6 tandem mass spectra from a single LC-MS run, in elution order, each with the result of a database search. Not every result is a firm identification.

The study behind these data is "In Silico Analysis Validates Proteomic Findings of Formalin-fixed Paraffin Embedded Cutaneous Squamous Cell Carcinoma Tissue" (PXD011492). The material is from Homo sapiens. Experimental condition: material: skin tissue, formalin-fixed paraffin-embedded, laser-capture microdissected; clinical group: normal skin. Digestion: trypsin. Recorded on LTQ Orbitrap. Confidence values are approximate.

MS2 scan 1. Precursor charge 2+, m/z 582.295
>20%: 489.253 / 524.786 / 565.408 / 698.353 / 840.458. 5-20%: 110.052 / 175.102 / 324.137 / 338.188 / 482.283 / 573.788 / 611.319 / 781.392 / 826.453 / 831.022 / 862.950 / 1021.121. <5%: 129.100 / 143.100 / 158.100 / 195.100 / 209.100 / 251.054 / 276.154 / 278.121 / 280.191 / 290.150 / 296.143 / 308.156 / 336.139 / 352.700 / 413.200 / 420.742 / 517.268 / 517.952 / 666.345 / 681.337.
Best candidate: DAHK[Methyl]SEVAHR
Reliability: 85%
PTMs: methylation on K4
Molecular formula: C48H78N18O16
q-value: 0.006
Species: Homo sapiens
Measured neutral mass: 1162.575 Da
Assignments:
420.74  y7^2
482.28  y4
524.79  y9^2
573.79  prec-17^2
611.32  y5
681.34  y6-17
698.35  y6
781.39  b7
840.46  y7

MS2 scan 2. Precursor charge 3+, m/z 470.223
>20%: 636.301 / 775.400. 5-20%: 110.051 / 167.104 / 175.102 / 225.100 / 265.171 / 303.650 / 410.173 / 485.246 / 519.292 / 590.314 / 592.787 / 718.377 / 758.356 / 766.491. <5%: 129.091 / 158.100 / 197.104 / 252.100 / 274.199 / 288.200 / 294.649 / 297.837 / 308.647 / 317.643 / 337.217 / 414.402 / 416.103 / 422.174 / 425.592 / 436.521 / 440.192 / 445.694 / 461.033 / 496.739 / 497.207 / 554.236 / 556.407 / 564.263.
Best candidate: HSGTGH[Carbamidomethyl]GQASSAVR
Reliability: 60%
Measured neutral mass: 1407.647 Da
Assignments:
197.10  a2
225.10  b2
317.64  b6^2
410.17  b8^2
422.17  b5-18
440.19  b5
445.69  b9^2
485.25  y9^2
519.29  y5
590.31  y6
592.79  y12^2
636.30  y13^2
718.38  y7
775.40  y8

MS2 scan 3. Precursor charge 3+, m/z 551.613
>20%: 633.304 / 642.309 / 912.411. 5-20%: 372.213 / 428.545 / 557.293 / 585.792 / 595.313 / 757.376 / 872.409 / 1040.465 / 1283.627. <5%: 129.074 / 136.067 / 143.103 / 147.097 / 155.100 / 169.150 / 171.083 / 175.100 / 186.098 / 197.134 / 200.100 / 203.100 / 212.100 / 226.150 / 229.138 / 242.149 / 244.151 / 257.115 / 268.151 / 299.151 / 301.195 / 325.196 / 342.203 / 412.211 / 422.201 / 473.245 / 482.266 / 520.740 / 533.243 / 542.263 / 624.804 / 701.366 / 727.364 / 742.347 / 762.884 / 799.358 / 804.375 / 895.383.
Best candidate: GAAGLP[Oxidation]GP[Oxidation]KGDRGDAGPK
Reliability: 40%
Measured neutral mass: 1651.817 Da
Assignments:
200.10  b3
242.15  P[Oxidation]K internal
372.21  y4
412.21  P[Oxidation]GP[Oxidation]K internal
585.79  y12^2
633.30  y13-18^2
642.31  y13^2
727.36  y15^2
762.88  y16^2
872.41  y9
1283.63  y13

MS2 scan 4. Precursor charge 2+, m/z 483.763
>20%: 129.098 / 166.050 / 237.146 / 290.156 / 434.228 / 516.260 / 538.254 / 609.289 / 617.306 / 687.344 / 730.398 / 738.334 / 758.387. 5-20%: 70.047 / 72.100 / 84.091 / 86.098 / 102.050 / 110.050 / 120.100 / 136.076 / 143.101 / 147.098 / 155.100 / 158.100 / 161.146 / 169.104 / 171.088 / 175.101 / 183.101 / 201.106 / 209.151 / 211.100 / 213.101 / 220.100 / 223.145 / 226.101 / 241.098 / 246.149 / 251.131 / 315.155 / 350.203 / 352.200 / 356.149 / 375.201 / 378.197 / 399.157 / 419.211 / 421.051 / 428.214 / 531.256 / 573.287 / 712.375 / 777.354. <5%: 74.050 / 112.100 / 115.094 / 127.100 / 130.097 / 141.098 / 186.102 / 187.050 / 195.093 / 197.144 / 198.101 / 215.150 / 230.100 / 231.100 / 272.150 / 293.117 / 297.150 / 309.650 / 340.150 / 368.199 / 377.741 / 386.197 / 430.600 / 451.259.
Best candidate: VHLTPE[Methyl]EK
Reliability: 45%
Runners-up: VHLTPEE[Methyl]K (prob. 45%)
The doubt is over which residue is modified.
Measured neutral mass: 965.511 Da
Assignments, taking the likeliest candidate:
86.10  L/I immonium
419.21  y3
434.23  y7^2
451.26  b4
516.26  y4
617.31  y5
712.38  y6-18
730.40  y6

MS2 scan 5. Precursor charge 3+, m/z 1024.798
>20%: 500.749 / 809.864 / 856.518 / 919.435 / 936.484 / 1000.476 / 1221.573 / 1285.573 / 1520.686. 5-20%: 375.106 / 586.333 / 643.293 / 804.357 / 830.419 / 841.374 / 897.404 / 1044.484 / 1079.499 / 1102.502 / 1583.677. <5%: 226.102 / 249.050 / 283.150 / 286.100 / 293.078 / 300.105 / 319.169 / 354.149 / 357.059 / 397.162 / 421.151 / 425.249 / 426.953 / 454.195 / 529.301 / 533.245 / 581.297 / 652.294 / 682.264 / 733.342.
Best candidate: GPQGLQGQQGGAGPTGPP[Oxidation]GEP[Oxidation]GDP[Oxidation]GPM[Oxidation]GPIGSR
Reliability: 30%
Runners-up: GPQGLQGQQGGAGPTGPP[Oxidation]GEP[Oxidation]GDP[Oxidation]GP[Oxidation]MGPIGSR (prob. 10%)
The doubt is over which residue is modified.
Measured neutral mass: 3071.372 Da
Assignments, taking the likeliest candidate:
286.10  P[Oxidation]GD internal
319.17  y3
500.75  y10^2
529.30  y5
581.30  b6
586.33  y6
643.29  y13^2
830.42  y8
841.37  y17^2
936.48  y10-64
1000.48  y10
1079.50  b12
1221.57  y13-64
1285.57  y13
1520.69  y16-64

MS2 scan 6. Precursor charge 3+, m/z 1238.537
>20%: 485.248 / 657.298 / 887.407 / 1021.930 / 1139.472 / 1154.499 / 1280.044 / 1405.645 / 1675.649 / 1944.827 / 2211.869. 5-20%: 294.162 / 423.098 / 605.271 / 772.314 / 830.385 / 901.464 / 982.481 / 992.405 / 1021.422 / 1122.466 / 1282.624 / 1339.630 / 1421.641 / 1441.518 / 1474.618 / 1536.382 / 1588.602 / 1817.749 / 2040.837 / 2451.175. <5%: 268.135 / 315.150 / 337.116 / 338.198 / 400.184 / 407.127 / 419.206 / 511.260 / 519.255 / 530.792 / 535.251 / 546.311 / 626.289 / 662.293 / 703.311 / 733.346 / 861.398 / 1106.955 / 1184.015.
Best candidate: GPQGHQGPAGPP[Oxidation]GPPGP[Oxidation]PGPP[Oxidation]GVSGGGYDFGYDGDFYR
Reliability: 10%
Runners-up: GPQGHQGPAGP[Oxidation]PGPPGPP[Oxidation]GPP[Oxidation]GVSGGGYDFGYDGDFYR (prob. 10%); GPQGHQGPAGP[Oxidation]PGPP[Oxidation]GPPGPP[Oxidation]GVSGGGYDFGYDGDFYR (prob. 10%)
The doubt is over which residue is modified.
Measured neutral mass: 3712.589 Da
Assignments, taking the likeliest candidate:
485.25  y3
519.26  PP[Oxidation]GPPG internal
535.25  P[Oxidation]GPPGP[Oxidation] internal
605.27  b6
626.29  b14^2
657.30  y5
662.29  b7
772.31  y6
830.39  b9
887.41  b10
992.41  y8
1021.42  y19^2
1021.93  y19^2 isotope
1122.47  y9-17
1139.47  y9
1405.65  b16
1474.62  y12
1588.60  y14
1675.65  y15
1944.83  y18